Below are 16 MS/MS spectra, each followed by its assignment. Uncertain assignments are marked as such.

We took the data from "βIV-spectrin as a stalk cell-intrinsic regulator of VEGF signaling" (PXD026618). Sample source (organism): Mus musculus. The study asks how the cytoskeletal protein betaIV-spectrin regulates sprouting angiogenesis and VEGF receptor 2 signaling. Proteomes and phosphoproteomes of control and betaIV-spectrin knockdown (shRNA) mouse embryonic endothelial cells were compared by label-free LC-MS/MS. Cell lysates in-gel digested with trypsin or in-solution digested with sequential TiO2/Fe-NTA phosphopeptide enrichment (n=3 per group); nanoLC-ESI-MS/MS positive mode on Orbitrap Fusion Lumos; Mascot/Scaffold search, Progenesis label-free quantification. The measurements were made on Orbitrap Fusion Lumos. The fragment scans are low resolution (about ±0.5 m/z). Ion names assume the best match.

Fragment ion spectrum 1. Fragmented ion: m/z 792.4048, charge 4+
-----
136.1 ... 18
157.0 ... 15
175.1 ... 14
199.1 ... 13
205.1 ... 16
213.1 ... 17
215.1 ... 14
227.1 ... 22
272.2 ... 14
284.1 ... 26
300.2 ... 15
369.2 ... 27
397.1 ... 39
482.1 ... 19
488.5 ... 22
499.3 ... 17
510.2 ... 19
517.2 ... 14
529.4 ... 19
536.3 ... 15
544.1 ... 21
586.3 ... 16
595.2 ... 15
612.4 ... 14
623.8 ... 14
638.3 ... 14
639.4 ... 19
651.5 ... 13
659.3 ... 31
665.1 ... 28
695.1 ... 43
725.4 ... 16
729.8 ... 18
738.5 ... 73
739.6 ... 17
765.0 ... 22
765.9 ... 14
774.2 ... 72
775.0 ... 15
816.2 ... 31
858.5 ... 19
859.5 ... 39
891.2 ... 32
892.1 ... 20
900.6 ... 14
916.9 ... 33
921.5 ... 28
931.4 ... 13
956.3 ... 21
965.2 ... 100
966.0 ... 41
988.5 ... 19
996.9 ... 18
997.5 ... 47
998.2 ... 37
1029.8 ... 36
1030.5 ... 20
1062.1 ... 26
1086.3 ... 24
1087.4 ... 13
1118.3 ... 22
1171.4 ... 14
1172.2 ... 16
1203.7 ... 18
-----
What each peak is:
y1-H2O: 157.0
y1: 175.1
b2: 205.1
y2: 272.2
y8 2+: 488.5
b6-H2O: 517.2
y5: 612.4
y11 2+: 623.8
y12 2+ or y19-H2O 3+: 659.3
y13 2+: 695.1
y6: 725.4
y14 2+: 738.5
y15 2+: 774.2
y17 2+: 891.2
b10: 931.4
y19 2+: 997.5
b30 3+: 998.2
b22-H2O 2+: 1030.5
y21 2+: 1118.3
Best candidate: GFGSSVPEGLIEPDSM(ox)ASAASALHLLSPRPR with an M+1 precursor [99%]
Chemical formula: C137H221N39O45S | Order taken from the database: G1-F2, G3-L10, I11-E12, P13-D14, S15-M16, S21-L23, H24-L25, S27-R29

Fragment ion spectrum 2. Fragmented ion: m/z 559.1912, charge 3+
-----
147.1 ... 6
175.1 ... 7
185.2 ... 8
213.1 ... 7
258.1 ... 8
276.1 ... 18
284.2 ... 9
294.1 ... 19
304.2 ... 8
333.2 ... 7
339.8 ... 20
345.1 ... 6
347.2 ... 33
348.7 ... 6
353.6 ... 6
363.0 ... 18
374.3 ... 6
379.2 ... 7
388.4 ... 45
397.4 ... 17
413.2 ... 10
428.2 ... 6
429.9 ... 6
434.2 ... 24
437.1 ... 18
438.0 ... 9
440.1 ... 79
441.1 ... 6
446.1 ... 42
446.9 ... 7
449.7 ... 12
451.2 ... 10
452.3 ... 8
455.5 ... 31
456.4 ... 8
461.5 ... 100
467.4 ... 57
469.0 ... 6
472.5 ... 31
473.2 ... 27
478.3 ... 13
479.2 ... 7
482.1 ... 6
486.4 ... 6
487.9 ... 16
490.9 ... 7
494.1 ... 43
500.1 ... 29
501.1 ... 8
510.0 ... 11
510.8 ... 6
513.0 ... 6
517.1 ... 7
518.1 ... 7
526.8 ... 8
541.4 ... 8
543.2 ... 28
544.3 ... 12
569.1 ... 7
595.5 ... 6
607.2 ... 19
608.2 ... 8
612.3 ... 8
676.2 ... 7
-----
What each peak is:
y1: 175.1
y2-H2O: 258.1
y2: 276.1
b2: 294.1
y5 2+: 304.2
y3-H2O: 345.1
y3 or b3-H3PO4: 363.0
b10 3+: 467.4
b7-H3PO4 2+: 486.4
b4-H3PO4: 500.1
b4-H3PO4 M+1: 501.1
y4: 510.0
y5: 607.2
y6-H3PO4: 676.2
Best candidate: RHS(ph)HS(ph)HS(ph)PM(ox)STR [95%]
Chemical formula: C56H93N24O28P3S | Protein match: Transformer-2 protein homolog beta (Tra2b, P62996) | Organism: Mus musculus | Order taken from the database: R1-H2, S3-S7, M9-S10

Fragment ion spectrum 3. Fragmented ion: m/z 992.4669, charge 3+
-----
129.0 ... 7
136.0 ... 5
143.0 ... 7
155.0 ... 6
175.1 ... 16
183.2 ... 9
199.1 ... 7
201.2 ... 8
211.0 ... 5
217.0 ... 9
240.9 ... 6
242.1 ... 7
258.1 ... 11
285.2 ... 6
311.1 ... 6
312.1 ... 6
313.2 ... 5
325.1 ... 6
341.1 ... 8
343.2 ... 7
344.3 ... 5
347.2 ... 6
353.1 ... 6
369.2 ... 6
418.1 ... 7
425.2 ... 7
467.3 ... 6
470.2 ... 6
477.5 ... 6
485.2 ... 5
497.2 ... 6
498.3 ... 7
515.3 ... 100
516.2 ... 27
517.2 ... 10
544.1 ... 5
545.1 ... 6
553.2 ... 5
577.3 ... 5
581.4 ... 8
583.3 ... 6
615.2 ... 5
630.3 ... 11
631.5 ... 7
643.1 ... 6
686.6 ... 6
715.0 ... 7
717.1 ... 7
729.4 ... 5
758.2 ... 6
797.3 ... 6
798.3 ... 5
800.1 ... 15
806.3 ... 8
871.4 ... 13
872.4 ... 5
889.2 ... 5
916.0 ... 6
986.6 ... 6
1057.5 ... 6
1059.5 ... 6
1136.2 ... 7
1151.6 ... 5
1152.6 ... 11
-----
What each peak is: -
Best candidate: unknown

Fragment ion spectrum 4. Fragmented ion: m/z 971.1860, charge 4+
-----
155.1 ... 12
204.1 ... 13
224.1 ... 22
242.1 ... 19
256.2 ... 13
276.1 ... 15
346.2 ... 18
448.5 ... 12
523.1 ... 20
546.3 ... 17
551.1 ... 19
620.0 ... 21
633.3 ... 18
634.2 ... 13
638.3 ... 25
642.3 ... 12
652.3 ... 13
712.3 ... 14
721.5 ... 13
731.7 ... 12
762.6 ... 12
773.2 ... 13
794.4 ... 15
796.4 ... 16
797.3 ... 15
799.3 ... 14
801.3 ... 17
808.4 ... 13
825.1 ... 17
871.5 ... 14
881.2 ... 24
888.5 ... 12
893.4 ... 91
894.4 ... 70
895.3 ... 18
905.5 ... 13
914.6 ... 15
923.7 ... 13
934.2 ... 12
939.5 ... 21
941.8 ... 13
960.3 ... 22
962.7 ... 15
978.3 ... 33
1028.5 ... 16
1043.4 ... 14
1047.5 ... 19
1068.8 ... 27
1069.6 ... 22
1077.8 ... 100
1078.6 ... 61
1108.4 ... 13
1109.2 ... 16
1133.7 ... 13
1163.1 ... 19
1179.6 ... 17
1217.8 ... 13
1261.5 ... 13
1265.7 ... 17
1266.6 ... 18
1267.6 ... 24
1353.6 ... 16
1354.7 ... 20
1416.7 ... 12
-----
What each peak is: -
Best candidate: none found

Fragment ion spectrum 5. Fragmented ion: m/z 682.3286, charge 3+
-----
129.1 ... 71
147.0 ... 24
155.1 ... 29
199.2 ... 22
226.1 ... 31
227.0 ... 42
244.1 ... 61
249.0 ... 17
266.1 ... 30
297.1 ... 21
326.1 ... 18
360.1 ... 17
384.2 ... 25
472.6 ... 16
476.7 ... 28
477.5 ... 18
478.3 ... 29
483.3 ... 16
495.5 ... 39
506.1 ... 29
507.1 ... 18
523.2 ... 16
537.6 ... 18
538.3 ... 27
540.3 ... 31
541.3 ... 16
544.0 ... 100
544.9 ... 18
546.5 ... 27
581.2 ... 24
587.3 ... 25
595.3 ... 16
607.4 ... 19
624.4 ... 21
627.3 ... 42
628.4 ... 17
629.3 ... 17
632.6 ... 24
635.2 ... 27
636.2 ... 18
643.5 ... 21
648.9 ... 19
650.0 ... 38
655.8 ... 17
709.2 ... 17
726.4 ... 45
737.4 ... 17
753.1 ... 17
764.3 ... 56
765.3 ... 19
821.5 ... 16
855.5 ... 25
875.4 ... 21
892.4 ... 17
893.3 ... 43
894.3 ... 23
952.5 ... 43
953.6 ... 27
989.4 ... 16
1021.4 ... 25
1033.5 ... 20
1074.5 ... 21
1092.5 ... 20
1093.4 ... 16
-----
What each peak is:
y1-H2O: 129.1
y1: 147.0
y2-H2O: 226.1
y2: 244.1
y9 2+: 476.7
b4: 506.1
y5: 540.3
b10 2+: 595.3
y6: 627.3
y6 M+1: 628.4
b5: 635.2
b12 2+: 709.2
y7: 726.4
b13 2+: 753.1
b6: 764.3
b6 M+1: 765.3
y8: 855.5
b7-H2O: 875.4
b7: 893.3
b7 M+1: 894.3
y9: 952.5
y9 M+1: 953.6
b8: 1021.4
b9: 1092.5
b9 M+1: 1093.4
Best candidate: (pyro)-QEQHEEEKAPEVSPAQPK with an M+1 precursor [99%]
Chemical formula: C87H134N24O33 | Protein match: Protein PRRC2C (Prrc2c, Q3TLH4) | Organism: Mus musculus | Order taken from the database: Q1-H4, P14-Q16

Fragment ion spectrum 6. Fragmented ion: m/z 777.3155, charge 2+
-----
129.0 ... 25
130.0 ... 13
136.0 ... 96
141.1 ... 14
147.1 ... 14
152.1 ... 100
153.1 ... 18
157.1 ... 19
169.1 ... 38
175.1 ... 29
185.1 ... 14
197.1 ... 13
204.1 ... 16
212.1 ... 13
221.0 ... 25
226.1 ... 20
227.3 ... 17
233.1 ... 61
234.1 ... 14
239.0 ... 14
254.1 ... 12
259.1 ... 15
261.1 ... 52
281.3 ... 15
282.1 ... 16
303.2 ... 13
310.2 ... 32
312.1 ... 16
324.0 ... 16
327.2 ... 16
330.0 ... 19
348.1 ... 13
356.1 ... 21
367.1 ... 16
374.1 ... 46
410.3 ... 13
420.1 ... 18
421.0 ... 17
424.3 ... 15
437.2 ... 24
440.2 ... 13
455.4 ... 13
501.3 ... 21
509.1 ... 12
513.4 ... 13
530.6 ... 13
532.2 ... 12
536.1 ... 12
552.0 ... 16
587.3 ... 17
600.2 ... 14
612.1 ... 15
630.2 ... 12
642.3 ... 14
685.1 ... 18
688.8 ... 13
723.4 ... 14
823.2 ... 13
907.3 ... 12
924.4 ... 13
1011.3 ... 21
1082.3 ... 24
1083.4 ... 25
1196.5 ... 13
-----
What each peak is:
y1-H2O: 157.1
y1: 175.1
a2: 233.1
b2: 261.1
b3-H2O: 356.1
b3: 374.1
y3-NH3: 420.1
y3: 437.2
b5: 532.2
y4: 552.0
y7-H3PO4: 823.2
y8-H3PO4: 924.4
y9-H3PO4: 1011.3
y10-H3PO4: 1082.3
Best candidate: M(ox)LLASTSS(ph)DDFDR [45%]; else M(ox)LLASTS(ph)SDDFDR [40%]; else M(ox)LLAST(ph)SSDDFDR [10%]
Protein match: Pleckstrin homology-like domain family B member 2 (Phldb2, Q8K1N2) | Organism: Mus musculus

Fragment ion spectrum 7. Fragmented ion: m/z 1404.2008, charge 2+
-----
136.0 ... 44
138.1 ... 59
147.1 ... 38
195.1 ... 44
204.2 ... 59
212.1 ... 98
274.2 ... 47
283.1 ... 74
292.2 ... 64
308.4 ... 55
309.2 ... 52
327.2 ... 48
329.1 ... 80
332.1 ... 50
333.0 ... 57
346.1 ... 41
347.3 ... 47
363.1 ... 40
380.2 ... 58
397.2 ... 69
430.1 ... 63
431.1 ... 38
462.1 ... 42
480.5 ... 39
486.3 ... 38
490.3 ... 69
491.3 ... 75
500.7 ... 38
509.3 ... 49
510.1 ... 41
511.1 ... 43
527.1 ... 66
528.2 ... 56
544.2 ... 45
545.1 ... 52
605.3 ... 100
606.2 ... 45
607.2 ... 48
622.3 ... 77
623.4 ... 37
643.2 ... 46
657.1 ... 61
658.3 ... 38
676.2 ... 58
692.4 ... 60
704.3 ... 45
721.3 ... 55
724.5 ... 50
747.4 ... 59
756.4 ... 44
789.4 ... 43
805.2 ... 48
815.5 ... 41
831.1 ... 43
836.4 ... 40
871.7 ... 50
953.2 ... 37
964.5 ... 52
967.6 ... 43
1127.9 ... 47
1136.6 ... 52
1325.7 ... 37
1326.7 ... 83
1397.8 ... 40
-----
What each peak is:
imm(Y): 136.0
y1: 147.1
b2-NH3: 195.1
b2: 212.1
y3: 346.1
b4: 397.2
y4: 509.3
b5: 544.2
y5: 622.3
y5 M+1: 623.4
y6: 721.3
b7: 756.4
y7: 836.4
y8: 964.5
y11: 1325.7
Best candidate: NPNAM(ox)LVNLEEGLAPTYQDVLYQAK [99%]
Chemical formula: C124H195N31O41S | Protein match: Ras GTPase-activating-like protein IQGAP1 (Iqgap1, Q9JKF1) | Organism: Mus musculus | Order taken from the database: N1-P2, N3-A4, L6-V7, N8-A14, P15-Y17, Q23-A24

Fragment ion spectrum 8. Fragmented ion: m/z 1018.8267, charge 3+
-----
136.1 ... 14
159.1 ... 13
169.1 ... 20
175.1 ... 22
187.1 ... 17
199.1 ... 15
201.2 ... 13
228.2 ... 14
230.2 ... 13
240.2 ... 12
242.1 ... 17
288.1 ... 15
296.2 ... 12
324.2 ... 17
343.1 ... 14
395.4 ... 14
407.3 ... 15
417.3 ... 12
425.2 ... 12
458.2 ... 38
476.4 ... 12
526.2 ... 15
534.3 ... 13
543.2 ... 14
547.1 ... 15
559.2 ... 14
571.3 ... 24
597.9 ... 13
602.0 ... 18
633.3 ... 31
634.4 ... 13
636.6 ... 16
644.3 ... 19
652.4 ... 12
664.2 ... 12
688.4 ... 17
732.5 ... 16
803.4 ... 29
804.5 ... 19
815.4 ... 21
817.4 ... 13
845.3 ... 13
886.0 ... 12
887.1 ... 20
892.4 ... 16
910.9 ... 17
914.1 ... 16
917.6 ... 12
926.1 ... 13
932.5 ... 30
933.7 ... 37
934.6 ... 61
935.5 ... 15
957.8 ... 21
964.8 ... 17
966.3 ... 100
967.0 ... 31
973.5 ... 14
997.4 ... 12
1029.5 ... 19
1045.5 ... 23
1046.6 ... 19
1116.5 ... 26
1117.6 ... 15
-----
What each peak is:
y1: 175.1
y2: 288.1
b3: 343.1
y3: 417.3
b4: 458.2
a5: 543.2
b5: 571.3
y5: 633.3
y5 M+1: 634.4
y6: 732.5
y7: 803.4
y16 2+: 917.6
y8: 932.5
y17 2+: 966.3
y9: 1045.5
y9 M+1: 1046.6
y10: 1116.5
y10 M+1: 1117.6
Best candidate: LDNDILNEPVPPEM(ox)SEQALEAVSEELR with an M+1 precursor [95%]
Chemical formula: C129H209N33O50S | Protein match: Kinesin-like protein KIF15 (Kif15, Q6P9L6) | Organism: Mus musculus | Order taken from the database: L1-N3, L6-V10, P12-Q17, S23-E24

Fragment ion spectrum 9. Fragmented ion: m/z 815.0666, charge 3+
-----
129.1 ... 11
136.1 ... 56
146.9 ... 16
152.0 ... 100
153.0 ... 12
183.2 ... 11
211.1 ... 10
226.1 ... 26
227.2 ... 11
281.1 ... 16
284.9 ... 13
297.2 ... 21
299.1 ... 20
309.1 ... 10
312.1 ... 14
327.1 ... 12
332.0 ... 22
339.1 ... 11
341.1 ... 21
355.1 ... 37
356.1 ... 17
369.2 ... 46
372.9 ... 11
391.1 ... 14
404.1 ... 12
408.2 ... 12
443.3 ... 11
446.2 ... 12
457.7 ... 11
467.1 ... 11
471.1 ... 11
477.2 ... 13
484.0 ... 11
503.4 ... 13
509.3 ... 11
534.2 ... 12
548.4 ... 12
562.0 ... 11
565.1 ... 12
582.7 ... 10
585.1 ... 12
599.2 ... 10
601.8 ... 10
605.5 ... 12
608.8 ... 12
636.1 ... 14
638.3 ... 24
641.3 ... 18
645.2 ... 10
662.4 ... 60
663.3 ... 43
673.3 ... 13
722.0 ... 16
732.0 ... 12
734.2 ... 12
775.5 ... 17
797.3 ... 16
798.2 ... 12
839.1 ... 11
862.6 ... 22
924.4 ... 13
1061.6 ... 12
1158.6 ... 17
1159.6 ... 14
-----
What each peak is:
b2-H2O: 211.1
y3: 369.2
b9 2+: 534.2
b6-H3PO4: 638.3
y6: 662.4
y7: 775.5
y8: 862.6
y10: 1061.6
y11: 1158.6
y11 M+1: 1159.6
Best candidate: VERPSS(ph)PFSM(ox)APQASLPPVPPR [70%]; else VERPS(ph)SPFSM(ox)APQASLPPVPPR [20%]; else VERPSSPFS(ph)M(ox)APQASLPPVPPR [5%]
Protein match: E3 ubiquitin-protein ligase CBL (Cbl, P22682) | Organism: Mus musculus

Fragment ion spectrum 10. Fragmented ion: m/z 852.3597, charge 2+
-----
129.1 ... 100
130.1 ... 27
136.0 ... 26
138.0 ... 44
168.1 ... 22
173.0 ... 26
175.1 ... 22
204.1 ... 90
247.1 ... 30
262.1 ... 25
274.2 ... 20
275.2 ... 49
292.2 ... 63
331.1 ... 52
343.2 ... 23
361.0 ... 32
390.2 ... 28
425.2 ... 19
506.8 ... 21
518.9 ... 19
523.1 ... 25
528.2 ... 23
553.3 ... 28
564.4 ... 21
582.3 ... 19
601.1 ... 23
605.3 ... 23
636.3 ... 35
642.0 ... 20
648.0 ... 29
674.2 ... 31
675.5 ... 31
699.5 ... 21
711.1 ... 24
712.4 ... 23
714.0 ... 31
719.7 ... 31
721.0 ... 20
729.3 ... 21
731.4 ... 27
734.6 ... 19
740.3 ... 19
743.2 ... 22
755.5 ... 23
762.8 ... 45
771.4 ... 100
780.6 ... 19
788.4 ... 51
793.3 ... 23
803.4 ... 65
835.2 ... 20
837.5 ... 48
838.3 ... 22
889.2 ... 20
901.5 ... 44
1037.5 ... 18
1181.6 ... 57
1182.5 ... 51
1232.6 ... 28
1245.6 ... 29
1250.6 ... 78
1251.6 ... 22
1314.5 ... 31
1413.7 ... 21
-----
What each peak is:
imm(Y): 136.0
y1: 175.1
y2: 262.1
b2-H2O: 274.2
b2-NH3: 275.2
b2: 292.2
b3-H3PO4: 361.0
y3: 425.2
y5: 553.3
y14 2+: 788.4
precursor-H3PO4 2+: 803.4
y8: 901.5
b12-H3PO4: 1181.6
b12-H3PO4 M+1: 1182.5
y12: 1245.6
y13-H3PO4: 1314.5
Best candidate: KYS(ph)GSSLSNM(ox)GAYSR [60%]; else KYSGSS(ph)LSNM(ox)GAYSR [30%]; else KYSGS(ph)SLSNM(ox)GAYSR [10%]
Protein match: Pleckstrin homology-like domain family B member 2 (Phldb2, Q8K1N2) | Organism: Mus musculus

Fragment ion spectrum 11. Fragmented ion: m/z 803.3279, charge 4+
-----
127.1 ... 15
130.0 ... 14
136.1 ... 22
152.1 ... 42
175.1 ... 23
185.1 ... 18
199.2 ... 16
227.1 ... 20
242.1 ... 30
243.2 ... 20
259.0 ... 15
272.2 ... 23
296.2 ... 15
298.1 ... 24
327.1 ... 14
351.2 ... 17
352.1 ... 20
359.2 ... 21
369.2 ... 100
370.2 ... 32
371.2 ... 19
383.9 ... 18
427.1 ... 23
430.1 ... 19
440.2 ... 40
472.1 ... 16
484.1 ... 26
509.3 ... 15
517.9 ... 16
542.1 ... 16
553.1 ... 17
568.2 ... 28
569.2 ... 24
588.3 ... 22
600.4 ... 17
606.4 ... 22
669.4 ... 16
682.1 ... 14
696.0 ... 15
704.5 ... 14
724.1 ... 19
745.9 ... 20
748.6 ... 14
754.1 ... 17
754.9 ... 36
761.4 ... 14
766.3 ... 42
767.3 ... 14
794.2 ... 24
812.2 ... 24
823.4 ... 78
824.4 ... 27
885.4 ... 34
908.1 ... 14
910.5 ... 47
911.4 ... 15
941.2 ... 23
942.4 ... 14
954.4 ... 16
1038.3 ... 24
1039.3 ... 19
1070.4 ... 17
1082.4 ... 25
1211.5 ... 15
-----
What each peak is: -
Best candidate: unassigned

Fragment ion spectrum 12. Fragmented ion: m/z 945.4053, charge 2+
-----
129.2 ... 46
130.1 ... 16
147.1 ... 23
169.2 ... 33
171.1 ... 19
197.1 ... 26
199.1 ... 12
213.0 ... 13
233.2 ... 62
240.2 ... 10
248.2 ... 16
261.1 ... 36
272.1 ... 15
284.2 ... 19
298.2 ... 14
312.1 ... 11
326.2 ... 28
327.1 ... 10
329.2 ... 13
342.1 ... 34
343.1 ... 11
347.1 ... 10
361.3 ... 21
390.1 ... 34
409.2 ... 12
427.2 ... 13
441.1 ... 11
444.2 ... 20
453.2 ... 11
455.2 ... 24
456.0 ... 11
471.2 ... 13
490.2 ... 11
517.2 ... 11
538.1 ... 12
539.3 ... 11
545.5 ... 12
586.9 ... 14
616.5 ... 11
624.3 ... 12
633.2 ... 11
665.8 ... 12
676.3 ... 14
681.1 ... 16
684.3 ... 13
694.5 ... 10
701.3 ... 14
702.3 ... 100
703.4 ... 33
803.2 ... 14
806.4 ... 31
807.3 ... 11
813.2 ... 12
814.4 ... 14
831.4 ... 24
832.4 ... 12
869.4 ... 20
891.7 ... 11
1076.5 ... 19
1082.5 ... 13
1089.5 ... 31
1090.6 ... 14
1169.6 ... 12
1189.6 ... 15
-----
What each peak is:
y1-H2O: 129.2
y1: 147.1
a2: 233.2
y2: 248.2
b2: 261.1
y3: 361.3
b3: 390.1
y4: 490.2
y6: 702.3
y6 M+1: 703.4
y7-NH3: 814.4
y7: 831.4
y7 M+1: 832.4
Best candidate: M(ox)LEDSESSYEPDELTK with an M+1 precursor [99%]
Chemical formula: C78H121N17O35S | Protein match: Neogenin (Neo1, P97798) | Organism: Mus musculus | Order taken from the database: M1-L2, D4-Y9, P11-D12

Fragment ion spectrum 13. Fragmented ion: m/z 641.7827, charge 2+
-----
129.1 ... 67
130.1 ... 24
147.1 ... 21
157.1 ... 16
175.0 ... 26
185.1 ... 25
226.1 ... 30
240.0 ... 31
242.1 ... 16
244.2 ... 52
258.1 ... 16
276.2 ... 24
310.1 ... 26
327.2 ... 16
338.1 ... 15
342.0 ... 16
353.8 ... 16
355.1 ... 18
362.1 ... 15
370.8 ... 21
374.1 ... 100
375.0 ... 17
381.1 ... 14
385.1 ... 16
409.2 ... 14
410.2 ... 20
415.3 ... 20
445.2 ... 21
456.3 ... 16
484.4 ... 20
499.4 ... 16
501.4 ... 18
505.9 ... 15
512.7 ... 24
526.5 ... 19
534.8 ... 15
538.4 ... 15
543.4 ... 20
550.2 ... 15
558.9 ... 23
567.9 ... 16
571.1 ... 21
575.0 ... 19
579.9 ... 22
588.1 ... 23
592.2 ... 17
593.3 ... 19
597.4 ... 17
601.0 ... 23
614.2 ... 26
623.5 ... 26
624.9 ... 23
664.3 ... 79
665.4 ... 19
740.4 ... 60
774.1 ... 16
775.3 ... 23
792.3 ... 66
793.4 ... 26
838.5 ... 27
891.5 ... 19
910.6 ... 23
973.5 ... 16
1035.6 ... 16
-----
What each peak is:
y1-H2O: 157.1
y1: 175.0
y2-H2O: 258.1
y2: 276.2
b3-H2O: 374.1
b3-H2O M+1: 375.0
y5: 593.3
y6: 664.3
y6 M+1: 665.4
y7-NH3: 775.3
y7: 792.3
y7 M+1: 793.4
y8: 891.5
Best candidate: EDM(ox)VQATSETR [99%]
Chemical formula: C49H83N15O23S | Protein match: Integrin alpha-2 (Itga2, Q62469) | Organism: Mus musculus | Order taken from the database: E1-M3, T7-E9

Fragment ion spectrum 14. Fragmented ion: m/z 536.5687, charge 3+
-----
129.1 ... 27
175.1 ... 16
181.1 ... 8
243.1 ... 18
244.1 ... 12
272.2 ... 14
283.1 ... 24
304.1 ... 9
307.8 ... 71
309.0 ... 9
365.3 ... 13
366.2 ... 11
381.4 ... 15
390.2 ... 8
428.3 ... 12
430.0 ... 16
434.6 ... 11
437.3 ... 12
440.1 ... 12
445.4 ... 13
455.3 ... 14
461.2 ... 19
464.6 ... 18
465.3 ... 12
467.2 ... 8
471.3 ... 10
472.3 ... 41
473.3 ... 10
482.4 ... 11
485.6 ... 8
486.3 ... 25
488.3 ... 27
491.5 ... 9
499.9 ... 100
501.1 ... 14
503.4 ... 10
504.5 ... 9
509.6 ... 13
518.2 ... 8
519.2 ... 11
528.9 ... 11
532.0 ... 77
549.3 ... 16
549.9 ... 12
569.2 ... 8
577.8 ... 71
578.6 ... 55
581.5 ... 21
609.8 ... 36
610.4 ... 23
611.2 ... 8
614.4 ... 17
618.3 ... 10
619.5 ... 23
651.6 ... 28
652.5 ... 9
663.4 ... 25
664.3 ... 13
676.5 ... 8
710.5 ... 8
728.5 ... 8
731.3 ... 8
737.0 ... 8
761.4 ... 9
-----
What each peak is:
b2: 129.1
y1: 175.1
b3: 243.1
y2: 272.2
y5 2+: 307.8
b4: 390.2
y3: 428.3
y7 2+: 430.0
y8 2+: 503.4
y9 2+: 532.0
y10 2+: 581.5
y11 2+: 609.8
y5: 614.4
Best candidate: AGNM(ox)GVGM(ox)EDGERPR [99%]
Chemical formula: C61H102N22O25S2 | Protein match: Protein PRRC2A (Prrc2a, Q7TSC1) | Organism: Mus musculus | Order taken from the database: A1-G2, E9-D10, G11-E12

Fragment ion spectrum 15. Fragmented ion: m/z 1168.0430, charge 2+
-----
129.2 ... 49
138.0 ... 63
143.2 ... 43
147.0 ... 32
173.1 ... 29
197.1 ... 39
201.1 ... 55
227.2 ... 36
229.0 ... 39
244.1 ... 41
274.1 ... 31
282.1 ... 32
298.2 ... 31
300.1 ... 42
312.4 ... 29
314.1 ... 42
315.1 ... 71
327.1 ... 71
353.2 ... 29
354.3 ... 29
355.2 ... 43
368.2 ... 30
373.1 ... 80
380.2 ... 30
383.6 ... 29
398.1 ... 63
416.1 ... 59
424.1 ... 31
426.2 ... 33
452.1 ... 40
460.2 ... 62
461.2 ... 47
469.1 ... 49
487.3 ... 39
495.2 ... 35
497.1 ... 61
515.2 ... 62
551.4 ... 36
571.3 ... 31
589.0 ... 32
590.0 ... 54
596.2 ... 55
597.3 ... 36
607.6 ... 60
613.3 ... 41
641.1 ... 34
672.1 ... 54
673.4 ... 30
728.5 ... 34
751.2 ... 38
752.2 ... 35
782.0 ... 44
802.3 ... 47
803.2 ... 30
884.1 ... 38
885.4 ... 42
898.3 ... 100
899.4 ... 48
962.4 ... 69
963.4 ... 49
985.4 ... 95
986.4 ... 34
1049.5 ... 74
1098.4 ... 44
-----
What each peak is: -
Best candidate: unknown

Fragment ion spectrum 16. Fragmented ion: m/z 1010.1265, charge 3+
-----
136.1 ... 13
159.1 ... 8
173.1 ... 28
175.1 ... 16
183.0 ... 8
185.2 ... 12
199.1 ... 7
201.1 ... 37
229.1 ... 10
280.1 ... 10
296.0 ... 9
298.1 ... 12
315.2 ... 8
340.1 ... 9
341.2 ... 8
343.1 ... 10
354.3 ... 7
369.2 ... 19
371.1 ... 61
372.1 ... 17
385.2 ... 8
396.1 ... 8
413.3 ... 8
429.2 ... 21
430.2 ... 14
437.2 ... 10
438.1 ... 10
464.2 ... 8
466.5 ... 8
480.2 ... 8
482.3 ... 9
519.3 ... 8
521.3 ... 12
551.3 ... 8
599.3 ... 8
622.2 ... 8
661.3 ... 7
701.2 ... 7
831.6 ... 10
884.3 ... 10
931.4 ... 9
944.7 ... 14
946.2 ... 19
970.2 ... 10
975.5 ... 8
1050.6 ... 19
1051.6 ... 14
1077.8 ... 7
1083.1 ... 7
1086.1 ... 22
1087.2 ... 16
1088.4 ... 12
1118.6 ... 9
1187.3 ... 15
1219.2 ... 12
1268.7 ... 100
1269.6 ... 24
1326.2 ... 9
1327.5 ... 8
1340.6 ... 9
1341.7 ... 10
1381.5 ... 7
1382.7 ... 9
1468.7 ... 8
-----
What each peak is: -
Best candidate: no confident match